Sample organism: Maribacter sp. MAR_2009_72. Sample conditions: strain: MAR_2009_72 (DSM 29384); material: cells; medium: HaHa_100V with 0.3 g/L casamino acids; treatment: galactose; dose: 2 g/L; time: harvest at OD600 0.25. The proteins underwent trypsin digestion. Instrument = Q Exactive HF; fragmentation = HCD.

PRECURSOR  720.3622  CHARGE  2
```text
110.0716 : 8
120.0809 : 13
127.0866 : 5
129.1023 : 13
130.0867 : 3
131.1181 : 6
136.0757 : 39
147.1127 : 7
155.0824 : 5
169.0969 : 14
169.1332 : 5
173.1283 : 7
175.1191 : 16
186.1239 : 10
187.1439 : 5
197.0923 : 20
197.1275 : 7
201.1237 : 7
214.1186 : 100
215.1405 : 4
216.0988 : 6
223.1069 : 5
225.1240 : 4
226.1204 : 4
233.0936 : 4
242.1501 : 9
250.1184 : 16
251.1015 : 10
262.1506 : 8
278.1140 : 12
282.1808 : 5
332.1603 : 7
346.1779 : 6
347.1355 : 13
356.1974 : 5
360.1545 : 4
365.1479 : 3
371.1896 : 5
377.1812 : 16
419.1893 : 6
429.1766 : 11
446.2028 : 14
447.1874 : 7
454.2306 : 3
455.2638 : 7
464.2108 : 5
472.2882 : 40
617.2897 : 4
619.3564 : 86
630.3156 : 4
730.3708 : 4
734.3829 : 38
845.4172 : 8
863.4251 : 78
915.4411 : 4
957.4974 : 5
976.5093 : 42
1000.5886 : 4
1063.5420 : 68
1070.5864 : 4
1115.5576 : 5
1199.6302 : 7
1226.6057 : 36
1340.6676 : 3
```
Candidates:
  VNYSIEDFPLSR (99%)
Modified residues: none
Monoisotopic mass: 1438.7092 Da
Explained intensity: 79%
Bonds covered: 9 of 11
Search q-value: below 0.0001
Measured neutral mass: 1438.710 Da
Order not fixed by the main ion series: V1-N2, P9-L10
Matched peaks: 175.1191 (y1 +R), 262.1506 (y2 +S), 472.2882 (y4 +PL), 619.3564 (y5 +F), 734.3829 (y6 +D), 863.4251 (y7 +E), 976.5093 (y8 +I), 1063.5420 (y9 +S), 1226.6057 (y10 +Y), 214.1186 (b2 +VN), 377.1812 (b3 +Y), 464.2108 (b4 +S), 455.2638 (y4-NH3), 845.4172 (y7-H2O), 197.0923 (b2-NH3), 360.1545 (b3-NH3), 446.2028 (b4-H2O), 447.1874 (b4-NH3), 186.1239 (a2), 173.1283 (internal SI-CO), 201.1237 (internal SI), 223.1069 (internal YS-CO), 233.0936 (internal YS-H2O), 250.1184 (internal NY-CO), 251.1015 (internal YS), 278.1140 (internal NY), 347.1355 (internal NYS-H2O), 365.1479 (internal NYS), 120.0809 (immonium F), 136.0757 (immonium Y)